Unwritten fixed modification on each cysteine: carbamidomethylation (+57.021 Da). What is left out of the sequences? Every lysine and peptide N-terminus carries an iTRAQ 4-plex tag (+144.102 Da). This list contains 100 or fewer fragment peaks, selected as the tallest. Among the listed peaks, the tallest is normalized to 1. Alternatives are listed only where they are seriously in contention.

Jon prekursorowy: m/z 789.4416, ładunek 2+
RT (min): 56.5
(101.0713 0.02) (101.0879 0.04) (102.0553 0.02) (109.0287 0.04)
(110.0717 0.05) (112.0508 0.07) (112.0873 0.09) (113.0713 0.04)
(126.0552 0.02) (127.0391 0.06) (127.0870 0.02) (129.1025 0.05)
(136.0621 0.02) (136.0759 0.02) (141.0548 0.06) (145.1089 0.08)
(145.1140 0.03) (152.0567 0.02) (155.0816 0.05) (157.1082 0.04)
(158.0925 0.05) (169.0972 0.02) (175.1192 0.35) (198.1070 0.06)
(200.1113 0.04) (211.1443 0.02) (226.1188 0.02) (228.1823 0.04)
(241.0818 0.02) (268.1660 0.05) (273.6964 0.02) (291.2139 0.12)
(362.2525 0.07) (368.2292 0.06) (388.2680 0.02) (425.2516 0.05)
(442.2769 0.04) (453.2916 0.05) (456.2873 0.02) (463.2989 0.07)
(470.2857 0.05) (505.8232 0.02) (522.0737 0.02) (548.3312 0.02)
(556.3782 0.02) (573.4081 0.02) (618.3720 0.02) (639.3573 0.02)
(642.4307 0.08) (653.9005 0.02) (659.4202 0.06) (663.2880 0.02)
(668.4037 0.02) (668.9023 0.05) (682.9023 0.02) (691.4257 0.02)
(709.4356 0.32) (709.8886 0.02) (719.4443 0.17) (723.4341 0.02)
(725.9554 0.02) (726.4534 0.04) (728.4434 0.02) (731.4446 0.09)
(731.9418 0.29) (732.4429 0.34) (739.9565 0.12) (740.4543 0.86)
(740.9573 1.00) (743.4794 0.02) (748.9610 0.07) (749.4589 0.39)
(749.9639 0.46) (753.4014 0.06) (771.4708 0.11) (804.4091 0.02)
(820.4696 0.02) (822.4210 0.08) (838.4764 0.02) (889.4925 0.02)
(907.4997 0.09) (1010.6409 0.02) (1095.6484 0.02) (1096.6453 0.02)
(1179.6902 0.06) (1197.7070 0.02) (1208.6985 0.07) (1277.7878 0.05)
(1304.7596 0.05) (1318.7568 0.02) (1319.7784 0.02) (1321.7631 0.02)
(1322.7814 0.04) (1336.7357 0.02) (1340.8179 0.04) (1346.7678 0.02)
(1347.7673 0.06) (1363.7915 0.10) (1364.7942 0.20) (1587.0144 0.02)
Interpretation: RKS(ph)EPAVGPLR [0.99]
Modifications: phosphorylation on S3
Precursor error: -0.5 ppm
Cleavages seen: 5 of 10
From protein: Sorbin and SH3 domain-containing protein 2 (Sorbs2, Q3UTJ2)
Position in protein: 337-347
Organism: Mus musculus
Observed mass: 1576.869 Da
Order not fixed by the main ion series: R1-K2, P5-V7, G8-L10
Ions assigned: {"imm(E)": 102.0553, "imm(R-NH3)": 112.0873, "cleaved tag": 145.1089, "y1-H2O": 157.1082, "y1-NH3": 158.0925, "y1": 175.1192, "internal-PAV": 268.1660, "y3-NH3": 368.2292, "y4-NH3": 425.2516, "y4": 442.2769, "b6-H3PO4++": 470.2857, "b8-H3PO4++": 548.3312, "b2-NH3": 556.3782, "b2": 573.4081, "b3-H3PO4": 642.4307, "y7": 709.4356, "precursor-H3PO4++": 740.4543, "precursor-H3PO4++ 13C": 740.9573, "b4-H3PO4": 771.4708, "y8-H2O": 820.4696, "y8": 838.4764, "y9-H3PO4": 907.4997, "b8-H3PO4": 1095.6484, "b8-H3PO4 13C": 1096.6453, "y10-H3PO4": 1179.6902}

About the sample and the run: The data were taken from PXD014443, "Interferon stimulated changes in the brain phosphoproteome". The sample was sourced from Mus musculus. The sample: material: primary astrocytes; extract: singly phosphorylated peptides; fraction: 2. Proteolysis: trypsin. Data acquired on Q Exactive.